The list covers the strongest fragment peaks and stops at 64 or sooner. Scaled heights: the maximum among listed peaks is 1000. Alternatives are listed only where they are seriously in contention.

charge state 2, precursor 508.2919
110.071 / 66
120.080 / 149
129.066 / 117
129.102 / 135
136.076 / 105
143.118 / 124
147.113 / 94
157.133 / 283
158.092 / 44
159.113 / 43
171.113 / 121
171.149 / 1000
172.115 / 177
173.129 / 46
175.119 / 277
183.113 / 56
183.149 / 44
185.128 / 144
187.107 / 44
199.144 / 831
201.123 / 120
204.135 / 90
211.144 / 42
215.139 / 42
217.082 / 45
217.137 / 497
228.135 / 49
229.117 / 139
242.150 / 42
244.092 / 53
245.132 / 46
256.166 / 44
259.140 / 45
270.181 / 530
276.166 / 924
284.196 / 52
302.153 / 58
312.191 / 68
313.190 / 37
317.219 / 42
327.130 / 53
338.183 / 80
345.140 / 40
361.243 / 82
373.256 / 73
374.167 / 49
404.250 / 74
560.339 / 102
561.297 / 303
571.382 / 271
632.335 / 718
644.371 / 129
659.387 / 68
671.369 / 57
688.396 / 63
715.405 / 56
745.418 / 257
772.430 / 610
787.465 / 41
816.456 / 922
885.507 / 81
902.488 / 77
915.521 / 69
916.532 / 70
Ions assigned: 129.102 = y1-H2O; 147.113 = y1; 187.107 = y2-NH3; 201.123 = a2; 204.135 = y2; 229.117 = b2; 317.219 = y3; 404.250 = y4; 560.339 = y6; 671.369 = y7-NH3; 688.396 = y7; 787.465 = y8; 902.488 = y9
Candidate peptides:
  IDVQGVSIGK (prob. 90%)
Modified residues: none | Explained intensity: 10% | Bonds covered: 8 of 9 | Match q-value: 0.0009 | Protein's organism: Cupriavidus metallidurans
Probably mixed in: VVAIAGIDTR/2 at m/z 507.80, with 175.119 = y1; 199.144 = b2; 270.181 = b3; 276.166 = y2; 561.297 = y5; 632.335 = y6; 745.418 = y7; 816.456 = y8; 915.521 = y9

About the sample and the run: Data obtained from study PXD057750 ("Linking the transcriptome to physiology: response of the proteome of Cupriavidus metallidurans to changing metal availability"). The sample was prepared from Cupriavidus metallidurans CH34. The sample: medium: Tris-buffered mineral salt medium with sodium gluconate. enzyme=trypsin. Run on Orbitrap Exploris 480, fragmented with HCD.